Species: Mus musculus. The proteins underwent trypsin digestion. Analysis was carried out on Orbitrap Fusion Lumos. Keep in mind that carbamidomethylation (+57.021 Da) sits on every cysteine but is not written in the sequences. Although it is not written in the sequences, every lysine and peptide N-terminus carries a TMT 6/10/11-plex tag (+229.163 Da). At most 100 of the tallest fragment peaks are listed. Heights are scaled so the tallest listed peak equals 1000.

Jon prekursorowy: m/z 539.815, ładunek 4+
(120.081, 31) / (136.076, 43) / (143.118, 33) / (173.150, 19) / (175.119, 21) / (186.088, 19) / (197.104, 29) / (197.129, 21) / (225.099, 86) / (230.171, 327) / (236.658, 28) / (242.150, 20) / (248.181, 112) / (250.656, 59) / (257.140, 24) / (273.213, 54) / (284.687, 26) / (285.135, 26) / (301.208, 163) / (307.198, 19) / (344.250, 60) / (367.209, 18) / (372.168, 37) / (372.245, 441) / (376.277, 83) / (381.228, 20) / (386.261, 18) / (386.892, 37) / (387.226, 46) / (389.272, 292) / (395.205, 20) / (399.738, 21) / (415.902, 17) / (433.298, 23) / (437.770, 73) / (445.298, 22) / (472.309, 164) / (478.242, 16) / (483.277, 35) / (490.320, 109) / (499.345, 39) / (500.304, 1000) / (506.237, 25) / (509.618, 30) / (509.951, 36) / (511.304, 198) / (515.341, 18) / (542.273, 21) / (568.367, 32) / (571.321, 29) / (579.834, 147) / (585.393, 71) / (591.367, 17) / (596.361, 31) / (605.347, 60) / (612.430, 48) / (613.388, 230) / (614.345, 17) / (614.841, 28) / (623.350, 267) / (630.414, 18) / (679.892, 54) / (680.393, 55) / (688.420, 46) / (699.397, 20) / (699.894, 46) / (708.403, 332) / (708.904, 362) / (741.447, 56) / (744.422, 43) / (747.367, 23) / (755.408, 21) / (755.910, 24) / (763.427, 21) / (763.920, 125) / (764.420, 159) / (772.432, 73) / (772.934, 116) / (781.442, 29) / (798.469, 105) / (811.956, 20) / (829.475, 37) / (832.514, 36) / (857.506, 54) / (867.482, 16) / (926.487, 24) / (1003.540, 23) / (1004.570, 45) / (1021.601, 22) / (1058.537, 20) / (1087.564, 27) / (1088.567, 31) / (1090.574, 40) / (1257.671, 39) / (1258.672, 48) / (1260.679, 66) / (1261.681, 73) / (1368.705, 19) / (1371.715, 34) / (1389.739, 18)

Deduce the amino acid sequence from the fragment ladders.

Precursor m/z 539.815, charge 4+, neutral mass 2155.231 Da.

Reading from the C-terminal end, the y series starts at water plus a proton (19.018):
y1 376.277: +357.259 = K(+229.16)
y2 490.320: +114.043 = N
y3 605.347: +115.027 = D
y? 1021.601: +416.254 = an unresolved gap
What is left from the last y ion to MH+: 1134.64 = an unresolved gap

b series read N-terminus first; origin at a proton (1.007):
b1 301.208: +300.201 = A with the terminal +229.16
b2 372.245: +71.037 = A
b3 500.304: +128.059 = Q
b4 613.388: +113.084 = L/I
b5 741.447: +128.059 = Q
b6 798.469: +57.022 = G

b 798.469 plus y 1021.601 differs from the neutral mass plus two protons by 337.18 = an unresolved gap

Putting the steps together: AAQLQG{337.18}{416.254}DNK. This is not a full sequence. Mass does not tell L from I, so L stands for either.

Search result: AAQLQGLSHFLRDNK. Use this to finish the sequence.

The gap of 337.18 is LSH, calculated 337.175.
The gap of 416.254 is FLR, calculated 416.254.
Whole peptide: calculated 2155.227 Da, measured 2155.231.

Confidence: 99%
Labelled peaks: b3 = 500.304; b2 = 372.245; y10(2+)+i = 708.904; y10(2+) = 708.403; intact tag = 230.171; y8(2+) = 623.350; b4 = 613.388; y6(2+) = 511.304; a3 = 472.309; b1 = 301.208; y11-NH3(2+)+i = 764.420; y7(2+) = 579.834; y11-NH3(2+) = 763.920; y11(2+)+i = 772.934; y2 = 490.320; b6 = 798.469; internal SH = 225.099; y1 = 376.277; y5(2+) = 437.770; y11(2+) = 772.432; a4 = 585.393; a2 = 344.250; y3 = 605.347; b5 = 741.447; y9(2+)+i = 680.393; y9(2+) = 679.892; y5-NH3 = 857.506; a1 = 273.213; y10-NH3(2+) = 699.894; y7(3+)+i = 387.226; y6-NH3 = 1004.570; y4-NH3 = 744.422; y7(3+) = 386.892; internal SHF = 372.168; b3-NH3 = 483.277; b4-NH3 = 596.361; F immonium = 120.081; internal SH-CO = 197.104; b6-NH3 = 781.442; y7-NH3(2+) = 571.321; y8-NH3(2+) = 614.841; internal HF = 285.135; internal HF-CO = 257.140; y6 = 1021.601; y11-H2O(2+) = 763.427; y10-H2O(2+) = 699.397; internal QL = 242.150; y4(2+) = 381.228; internal GLSH = 395.205; internal QG = 186.088; y8-H2O(2+) = 614.345; y8(3+) = 415.902